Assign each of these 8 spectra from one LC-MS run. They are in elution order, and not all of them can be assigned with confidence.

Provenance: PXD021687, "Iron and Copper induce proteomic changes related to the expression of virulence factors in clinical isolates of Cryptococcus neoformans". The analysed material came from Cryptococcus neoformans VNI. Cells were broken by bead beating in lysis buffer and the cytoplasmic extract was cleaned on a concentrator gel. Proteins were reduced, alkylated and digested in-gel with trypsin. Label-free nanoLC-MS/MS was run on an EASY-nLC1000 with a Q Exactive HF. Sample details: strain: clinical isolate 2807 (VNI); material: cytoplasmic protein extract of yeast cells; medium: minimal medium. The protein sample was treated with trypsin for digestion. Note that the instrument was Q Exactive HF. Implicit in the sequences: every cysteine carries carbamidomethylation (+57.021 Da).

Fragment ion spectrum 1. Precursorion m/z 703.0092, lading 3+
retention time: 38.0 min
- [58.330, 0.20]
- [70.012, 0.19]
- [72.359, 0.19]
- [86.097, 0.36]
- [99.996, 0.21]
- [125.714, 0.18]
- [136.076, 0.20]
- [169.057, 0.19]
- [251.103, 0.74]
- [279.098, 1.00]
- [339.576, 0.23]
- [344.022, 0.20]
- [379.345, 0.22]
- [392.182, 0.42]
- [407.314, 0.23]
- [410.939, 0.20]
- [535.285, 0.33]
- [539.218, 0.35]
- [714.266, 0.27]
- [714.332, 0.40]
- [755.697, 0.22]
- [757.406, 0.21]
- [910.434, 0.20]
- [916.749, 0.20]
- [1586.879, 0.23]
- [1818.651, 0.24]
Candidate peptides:
1. DYLM[Oxidation]TQVGNPDGADKPNKK, 60%
Measured neutral mass: 2106.006 Da
Peak identities:
| m/z | ion |
|---|---|
| 86.097 | immonium L/I |
| 136.076 | immonium Y |
| 251.103 | a2 |
| 279.098 | b2 |
| 392.182 | b3 |
| 535.285 | y10 2+ |
| 539.218 | b4 |

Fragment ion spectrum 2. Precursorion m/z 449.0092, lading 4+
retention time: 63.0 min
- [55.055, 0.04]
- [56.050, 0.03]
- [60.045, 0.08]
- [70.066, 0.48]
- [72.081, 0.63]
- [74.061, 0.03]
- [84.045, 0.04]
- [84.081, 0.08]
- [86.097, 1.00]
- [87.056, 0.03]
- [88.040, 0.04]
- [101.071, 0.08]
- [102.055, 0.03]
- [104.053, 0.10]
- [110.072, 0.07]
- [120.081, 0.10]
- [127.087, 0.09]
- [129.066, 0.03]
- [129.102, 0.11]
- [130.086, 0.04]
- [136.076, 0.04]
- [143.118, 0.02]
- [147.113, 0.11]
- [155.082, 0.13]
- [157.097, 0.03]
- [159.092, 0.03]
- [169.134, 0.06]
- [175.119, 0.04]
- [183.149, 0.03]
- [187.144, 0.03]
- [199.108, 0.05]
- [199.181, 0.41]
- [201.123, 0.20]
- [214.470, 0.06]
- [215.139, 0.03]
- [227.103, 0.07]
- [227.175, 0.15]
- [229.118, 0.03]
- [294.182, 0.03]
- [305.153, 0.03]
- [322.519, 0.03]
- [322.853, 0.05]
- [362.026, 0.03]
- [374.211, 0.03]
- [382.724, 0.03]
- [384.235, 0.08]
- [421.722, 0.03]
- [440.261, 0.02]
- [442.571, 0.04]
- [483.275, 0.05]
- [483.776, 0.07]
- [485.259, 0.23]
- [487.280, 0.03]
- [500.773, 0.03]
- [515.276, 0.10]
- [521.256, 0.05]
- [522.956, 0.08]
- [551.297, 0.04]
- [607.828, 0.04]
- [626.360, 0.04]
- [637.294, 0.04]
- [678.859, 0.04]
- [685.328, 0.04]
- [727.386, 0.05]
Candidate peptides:
1. LILPGELSKHAISEGTK, 90%
Modified residues: none
Calculated mass: 1792.0094 Da
Matched intensity: 59%
Measured neutral mass: 1792.008 Da
Residues the ladder does not order: G5-K9, H10-I12, S13-T16
Peak identities:
| m/z | ion |
|---|---|
| 60.045 | immonium S |
| 70.066 | immonium P |
| 74.061 | y1 2+ |
| 84.045 | immonium E-H2O |
| 84.081 | immonium K-NH3 |
| 86.097 | immonium L/I |
| 102.055 | immonium E |
| 110.072 | immonium H |
| 127.087 | PG-CO internal |
| 129.102 | y1-H2O |
| 130.086 | y1-NH3 |
| 147.113 | y1 |
| 155.082 | PG internal |
| 199.181 | a2 |
| 201.123 | LS internal |
| 227.175 | b2 |
| 421.722 | y8 2+ |
| 485.259 | y14 3+ |
| 521.256 | y5 |
| 522.956 | y15 3+ |
| 678.859 | y13 2+ |
| 727.386 | y14 2+ |

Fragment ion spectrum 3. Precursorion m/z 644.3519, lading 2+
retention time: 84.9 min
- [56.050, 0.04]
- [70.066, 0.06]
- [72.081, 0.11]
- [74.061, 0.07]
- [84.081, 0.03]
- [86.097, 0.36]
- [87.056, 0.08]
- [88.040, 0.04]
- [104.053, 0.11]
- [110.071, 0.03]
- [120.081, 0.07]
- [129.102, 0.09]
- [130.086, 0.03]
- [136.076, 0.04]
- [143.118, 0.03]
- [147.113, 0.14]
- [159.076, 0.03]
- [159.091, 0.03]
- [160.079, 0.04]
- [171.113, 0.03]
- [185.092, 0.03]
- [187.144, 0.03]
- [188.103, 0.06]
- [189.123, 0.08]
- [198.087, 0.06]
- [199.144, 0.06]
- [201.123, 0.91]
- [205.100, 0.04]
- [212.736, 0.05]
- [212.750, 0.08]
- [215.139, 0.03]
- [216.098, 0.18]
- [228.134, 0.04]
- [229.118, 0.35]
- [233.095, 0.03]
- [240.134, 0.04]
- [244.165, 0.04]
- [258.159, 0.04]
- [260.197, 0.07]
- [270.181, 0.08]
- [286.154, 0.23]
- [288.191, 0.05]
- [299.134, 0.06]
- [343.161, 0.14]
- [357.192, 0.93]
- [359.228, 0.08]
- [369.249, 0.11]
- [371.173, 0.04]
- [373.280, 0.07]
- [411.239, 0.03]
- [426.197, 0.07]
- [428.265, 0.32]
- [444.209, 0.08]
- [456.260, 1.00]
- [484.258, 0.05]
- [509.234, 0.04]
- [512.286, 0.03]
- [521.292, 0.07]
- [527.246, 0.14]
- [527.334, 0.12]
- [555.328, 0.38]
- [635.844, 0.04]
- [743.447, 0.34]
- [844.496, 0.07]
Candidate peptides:
1. DINTTPCIILK, 99%
Modified residues: only the fixed ones
Calculated mass: 1286.6904 Da
Matched intensity: 41%
Measured neutral mass: 1286.689 Da
Residues the ladder does not order: D1-I2, P6-I8
Peak identities:
| m/z | ion |
|---|---|
| 70.066 | immonium P |
| 74.061 | immonium T |
| 84.081 | immonium K-NH3 |
| 86.097 | immonium L/I |
| 87.056 | immonium N |
| 88.040 | a1 |
| 129.102 | y1-H2O |
| 130.086 | y1-NH3 |
| 147.113 | y1 |
| 201.123 | a2 |
| 229.118 | b2 |
| 260.197 | y2 |
| 343.161 | b3 |
| 371.173 | PCI internal |
| 373.280 | y3 |
| 426.197 | b4-H2O |
| 444.209 | b4 |
| 484.258 | PCII internal |
| 521.292 | y9-H2O 2+ |
| 527.246 | b5-H2O |
| 635.844 | p-NH3 2+ |
| 743.447 | y6 |
| 844.496 | y7 |

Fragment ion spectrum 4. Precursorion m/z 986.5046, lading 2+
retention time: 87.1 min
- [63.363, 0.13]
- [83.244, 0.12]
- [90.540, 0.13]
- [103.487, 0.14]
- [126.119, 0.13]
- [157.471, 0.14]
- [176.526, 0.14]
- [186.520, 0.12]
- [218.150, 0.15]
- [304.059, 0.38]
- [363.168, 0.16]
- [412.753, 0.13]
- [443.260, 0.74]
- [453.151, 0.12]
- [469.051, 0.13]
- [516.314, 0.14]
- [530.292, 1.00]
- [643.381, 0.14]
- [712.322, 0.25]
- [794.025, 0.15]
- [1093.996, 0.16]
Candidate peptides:
1. VTGGFEEGADLGPVISPQAK, 60%
Measured neutral mass: 1970.995 Da
Peak identities:
| m/z | ion |
|---|---|
| 218.150 | y2 |
| 363.168 | TGGF internal |
| 443.260 | y4 |
| 530.292 | y5 |
| 643.381 | y6 |

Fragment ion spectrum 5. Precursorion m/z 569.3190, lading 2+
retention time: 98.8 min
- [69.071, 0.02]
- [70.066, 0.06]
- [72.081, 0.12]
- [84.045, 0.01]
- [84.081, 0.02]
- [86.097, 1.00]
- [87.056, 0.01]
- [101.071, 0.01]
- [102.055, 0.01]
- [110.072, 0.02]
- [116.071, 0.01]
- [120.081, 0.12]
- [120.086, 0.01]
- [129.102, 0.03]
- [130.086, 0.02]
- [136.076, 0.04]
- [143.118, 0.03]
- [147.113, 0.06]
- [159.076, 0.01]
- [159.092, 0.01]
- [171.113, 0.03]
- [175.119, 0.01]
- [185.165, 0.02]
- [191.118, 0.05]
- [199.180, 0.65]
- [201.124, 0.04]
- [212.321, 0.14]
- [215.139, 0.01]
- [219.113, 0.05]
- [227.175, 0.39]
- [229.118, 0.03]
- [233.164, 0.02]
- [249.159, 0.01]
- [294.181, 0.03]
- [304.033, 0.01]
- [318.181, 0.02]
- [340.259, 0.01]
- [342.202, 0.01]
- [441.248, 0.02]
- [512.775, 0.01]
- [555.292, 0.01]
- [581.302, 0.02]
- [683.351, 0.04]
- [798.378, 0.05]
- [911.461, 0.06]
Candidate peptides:
1. ILLDQNFFK, 99%
Modified residues: none
Calculated mass: 1136.6230 Da
Matched intensity: 78%
Measured neutral mass: 1136.623 Da
Residues the ladder does not order: none
Peak identities:
| m/z | ion |
|---|---|
| 84.045 | immonium Q-NH3 |
| 84.081 | immonium K-NH3 |
| 86.097 | immonium L/I |
| 87.056 | immonium N |
| 101.071 | immonium Q |
| 120.081 | immonium F |
| 129.102 | y1-H2O |
| 130.086 | y1-NH3 |
| 147.113 | y1 |
| 199.180 | a2 |
| 201.124 | LD-CO internal |
| 227.175 | b2 |
| 229.118 | LD internal |
| 294.181 | y2 |
| 340.259 | b3 |
| 342.202 | LLD internal |
| 441.248 | y3 |
| 512.775 | y8 2+ |
| 555.292 | y4 |
| 683.351 | y5 |
| 798.378 | y6 |
| 911.461 | y7 |

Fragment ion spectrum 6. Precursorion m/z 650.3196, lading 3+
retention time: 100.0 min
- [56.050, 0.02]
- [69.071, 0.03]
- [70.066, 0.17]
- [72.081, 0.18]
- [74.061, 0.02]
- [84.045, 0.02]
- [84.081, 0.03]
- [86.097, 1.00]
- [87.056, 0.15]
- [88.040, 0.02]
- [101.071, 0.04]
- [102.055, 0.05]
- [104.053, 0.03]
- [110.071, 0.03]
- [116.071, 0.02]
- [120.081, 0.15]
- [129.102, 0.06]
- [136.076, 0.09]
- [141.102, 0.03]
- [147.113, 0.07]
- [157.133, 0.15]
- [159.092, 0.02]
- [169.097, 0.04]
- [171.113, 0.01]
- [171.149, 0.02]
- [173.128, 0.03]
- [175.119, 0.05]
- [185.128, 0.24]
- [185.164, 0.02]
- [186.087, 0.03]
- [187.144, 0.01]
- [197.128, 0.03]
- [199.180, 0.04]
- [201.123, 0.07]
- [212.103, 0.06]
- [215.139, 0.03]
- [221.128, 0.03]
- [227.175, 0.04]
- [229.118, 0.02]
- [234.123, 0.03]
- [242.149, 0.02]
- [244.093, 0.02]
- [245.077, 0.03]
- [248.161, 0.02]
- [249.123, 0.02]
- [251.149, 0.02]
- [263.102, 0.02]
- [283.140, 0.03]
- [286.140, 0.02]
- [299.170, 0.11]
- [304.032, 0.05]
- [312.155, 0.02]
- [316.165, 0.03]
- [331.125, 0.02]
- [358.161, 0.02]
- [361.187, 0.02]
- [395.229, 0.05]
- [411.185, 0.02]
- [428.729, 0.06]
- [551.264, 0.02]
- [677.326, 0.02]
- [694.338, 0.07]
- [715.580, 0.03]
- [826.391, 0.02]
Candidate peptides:
1. IANPAFFEDLHPSDFTK, 90%
Modified residues: none
Calculated mass: 1947.9367 Da
Matched intensity: 73%
Measured neutral mass: 1947.937 Da
Residues the ladder does not order: I1-A2, P4-H11, P12-D14
Peak identities:
| m/z | ion |
|---|---|
| 70.066 | immonium P |
| 74.061 | y1 2+ |
| 84.045 | immonium E-H2O |
| 84.081 | immonium K-NH3 |
| 86.097 | immonium L/I |
| 87.056 | immonium N |
| 88.040 | immonium D |
| 102.055 | immonium E |
| 110.071 | immonium H |
| 116.071 | y2-NH3 2+ |
| 120.081 | immonium F |
| 129.102 | y1-H2O |
| 141.102 | PA-CO internal |
| 147.113 | y1 |
| 157.133 | a2 |
| 169.097 | PA internal |
| 185.128 | b2 |
| 186.087 | AN internal |
| 201.123 | DL-CO internal |
| 212.103 | NP internal |
| 221.128 | FT-CO internal |
| 229.118 | DL internal |
| 245.077 | ED internal |
| 248.161 | y2 |
| 249.123 | FT internal |
| 251.149 | LH internal |
| 263.102 | DF internal |
| 283.140 | ANP internal |
| 299.170 | b3 |
| 316.165 | PAF internal |
| 358.161 | EDL internal |
| 395.229 | y3 |
| 694.338 | y6 |

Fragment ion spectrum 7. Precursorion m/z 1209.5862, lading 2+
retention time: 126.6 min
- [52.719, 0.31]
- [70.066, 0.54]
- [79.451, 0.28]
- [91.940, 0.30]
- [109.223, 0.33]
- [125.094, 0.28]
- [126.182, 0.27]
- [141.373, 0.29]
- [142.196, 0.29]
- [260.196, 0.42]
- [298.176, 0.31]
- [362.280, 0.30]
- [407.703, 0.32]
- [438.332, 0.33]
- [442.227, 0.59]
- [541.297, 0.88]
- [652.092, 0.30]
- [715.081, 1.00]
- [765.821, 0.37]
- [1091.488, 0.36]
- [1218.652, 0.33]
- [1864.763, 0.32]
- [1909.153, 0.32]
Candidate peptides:
1. VPTSGVFYDQVQADFGGFENLK, 60%
Measured neutral mass: 2417.158 Da
Peak identities:
| m/z | ion |
|---|---|
| 70.066 | immonium P |
| 260.196 | y2 |
| 298.176 | b3 |
| 442.227 | b5 |
| 541.297 | b6 |

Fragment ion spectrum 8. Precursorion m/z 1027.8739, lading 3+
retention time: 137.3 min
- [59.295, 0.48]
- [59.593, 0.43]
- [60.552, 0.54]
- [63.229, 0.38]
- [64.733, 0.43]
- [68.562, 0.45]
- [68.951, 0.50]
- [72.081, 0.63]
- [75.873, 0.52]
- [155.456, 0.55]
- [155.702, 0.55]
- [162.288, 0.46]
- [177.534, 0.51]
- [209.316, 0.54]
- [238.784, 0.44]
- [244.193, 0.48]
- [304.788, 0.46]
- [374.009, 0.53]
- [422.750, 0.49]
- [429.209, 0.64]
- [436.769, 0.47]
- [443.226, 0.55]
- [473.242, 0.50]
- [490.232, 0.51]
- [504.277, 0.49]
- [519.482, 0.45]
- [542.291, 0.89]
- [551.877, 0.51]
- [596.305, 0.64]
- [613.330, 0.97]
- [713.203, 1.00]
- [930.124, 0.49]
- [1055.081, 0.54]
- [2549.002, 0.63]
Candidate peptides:
1. VTNNLAPDLSLLSGAIHVPDSASINMIYR, 60%
Measured neutral mass: 3080.600 Da
Peak identities:
| m/z | ion |
|---|---|
| 72.081 | immonium V |
| 429.209 | b4 |
| 443.226 | TNNL internal |
| 542.291 | b5 |
| 596.305 | b6-NH3 |
| 613.330 | b6 |